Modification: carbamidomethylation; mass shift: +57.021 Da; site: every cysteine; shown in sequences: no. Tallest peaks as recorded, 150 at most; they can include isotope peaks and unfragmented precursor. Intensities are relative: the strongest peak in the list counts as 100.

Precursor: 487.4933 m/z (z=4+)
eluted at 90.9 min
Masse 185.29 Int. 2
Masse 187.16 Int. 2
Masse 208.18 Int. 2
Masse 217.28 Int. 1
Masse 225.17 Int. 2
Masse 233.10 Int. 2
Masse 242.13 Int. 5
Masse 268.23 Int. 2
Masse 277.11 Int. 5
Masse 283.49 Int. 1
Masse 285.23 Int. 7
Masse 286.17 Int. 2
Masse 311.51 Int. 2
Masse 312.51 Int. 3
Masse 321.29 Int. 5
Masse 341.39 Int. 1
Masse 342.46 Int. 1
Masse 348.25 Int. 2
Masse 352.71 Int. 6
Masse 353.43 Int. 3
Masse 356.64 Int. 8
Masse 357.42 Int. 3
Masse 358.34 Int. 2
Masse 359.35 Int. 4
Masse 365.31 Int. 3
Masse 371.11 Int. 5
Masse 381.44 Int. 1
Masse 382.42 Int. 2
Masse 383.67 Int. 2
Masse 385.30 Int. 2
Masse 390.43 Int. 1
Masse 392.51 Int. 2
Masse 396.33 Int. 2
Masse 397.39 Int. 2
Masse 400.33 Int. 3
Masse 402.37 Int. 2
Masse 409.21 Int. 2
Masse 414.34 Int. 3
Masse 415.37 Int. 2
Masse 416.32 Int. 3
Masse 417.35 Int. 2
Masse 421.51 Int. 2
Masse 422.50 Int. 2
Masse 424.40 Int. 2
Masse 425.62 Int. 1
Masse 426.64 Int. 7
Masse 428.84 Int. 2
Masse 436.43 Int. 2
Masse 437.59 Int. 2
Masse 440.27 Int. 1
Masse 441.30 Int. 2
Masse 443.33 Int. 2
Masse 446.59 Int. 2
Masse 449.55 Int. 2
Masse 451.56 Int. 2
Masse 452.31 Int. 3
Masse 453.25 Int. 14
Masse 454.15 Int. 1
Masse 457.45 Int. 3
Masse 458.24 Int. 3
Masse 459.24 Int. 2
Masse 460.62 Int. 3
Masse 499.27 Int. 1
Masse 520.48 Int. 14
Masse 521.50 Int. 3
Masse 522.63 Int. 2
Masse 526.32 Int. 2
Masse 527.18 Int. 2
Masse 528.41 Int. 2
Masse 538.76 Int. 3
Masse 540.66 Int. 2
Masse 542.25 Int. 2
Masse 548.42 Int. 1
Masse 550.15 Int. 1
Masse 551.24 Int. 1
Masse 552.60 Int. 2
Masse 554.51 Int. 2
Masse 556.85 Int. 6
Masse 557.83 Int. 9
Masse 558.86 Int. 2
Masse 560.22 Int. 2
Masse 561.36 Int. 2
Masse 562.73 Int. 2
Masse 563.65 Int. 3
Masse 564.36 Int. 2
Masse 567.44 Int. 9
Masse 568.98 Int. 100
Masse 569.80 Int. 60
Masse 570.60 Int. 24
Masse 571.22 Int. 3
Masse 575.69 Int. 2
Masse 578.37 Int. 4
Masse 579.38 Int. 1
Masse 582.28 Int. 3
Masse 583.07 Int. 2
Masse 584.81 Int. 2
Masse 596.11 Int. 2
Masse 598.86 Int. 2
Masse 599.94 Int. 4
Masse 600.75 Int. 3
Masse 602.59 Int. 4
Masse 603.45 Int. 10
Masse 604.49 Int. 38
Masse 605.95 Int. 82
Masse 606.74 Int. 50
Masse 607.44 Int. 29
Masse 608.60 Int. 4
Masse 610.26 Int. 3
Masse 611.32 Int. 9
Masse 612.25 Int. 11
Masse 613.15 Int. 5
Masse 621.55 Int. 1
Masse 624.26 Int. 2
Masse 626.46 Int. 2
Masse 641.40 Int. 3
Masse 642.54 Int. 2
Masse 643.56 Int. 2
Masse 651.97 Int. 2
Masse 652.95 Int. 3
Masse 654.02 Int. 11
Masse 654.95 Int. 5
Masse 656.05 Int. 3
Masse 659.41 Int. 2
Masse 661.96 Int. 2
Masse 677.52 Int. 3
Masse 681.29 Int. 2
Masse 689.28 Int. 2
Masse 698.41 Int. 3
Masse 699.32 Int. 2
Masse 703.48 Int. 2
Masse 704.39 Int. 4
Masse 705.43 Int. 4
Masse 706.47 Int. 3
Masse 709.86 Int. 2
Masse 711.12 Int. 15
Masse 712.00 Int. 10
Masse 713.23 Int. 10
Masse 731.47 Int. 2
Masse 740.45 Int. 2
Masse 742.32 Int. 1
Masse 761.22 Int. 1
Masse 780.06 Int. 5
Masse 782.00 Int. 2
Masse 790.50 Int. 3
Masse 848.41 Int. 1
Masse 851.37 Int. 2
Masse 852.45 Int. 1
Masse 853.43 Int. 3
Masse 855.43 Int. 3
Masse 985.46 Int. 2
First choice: LQFHDVAGDIFHQQCK[+4.0251] (confidence 0.99)
Modifications: a SILAC label on K16 | Elemental formula: C86H123[2H]4N25O25S | Calculated monoisotopic mass: 1945.9407 Da | From protein: Glucose-6-phosphate 1-dehydrogenase (G6PD, P11413) | Species: Homo sapiens | Measured neutral mass: 1945.944 Da
What each peak is:
242.13  b2
520.48  y13^3+
567.44  y4
568.98  y9^2+
604.49  y10^2+
612.25  y15^3+
641.40  b5
642.54  b5 13C
654.02  y11^2+
704.39  y5
711.12  y12^2+

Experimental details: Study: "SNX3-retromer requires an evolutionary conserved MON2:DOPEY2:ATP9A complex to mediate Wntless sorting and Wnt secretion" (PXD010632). Sample organism: Homo sapiens. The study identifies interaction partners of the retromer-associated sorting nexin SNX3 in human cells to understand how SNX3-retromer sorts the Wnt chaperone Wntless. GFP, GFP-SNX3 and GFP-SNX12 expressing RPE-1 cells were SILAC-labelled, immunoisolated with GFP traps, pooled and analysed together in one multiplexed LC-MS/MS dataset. Experimental condition: strain: RPE-1; material: cell lysate; extract: GFP nanotrap immunoprecipitation; silac channels: GFP (light), GFP-SNX3 (medium), GFP-SNX12 (heavy). Digestion: trypsin. Fragmentation was carried out by CID, with LTQ Orbitrap Velos as the instrument. Fragment tolerance: 0.5 m/z.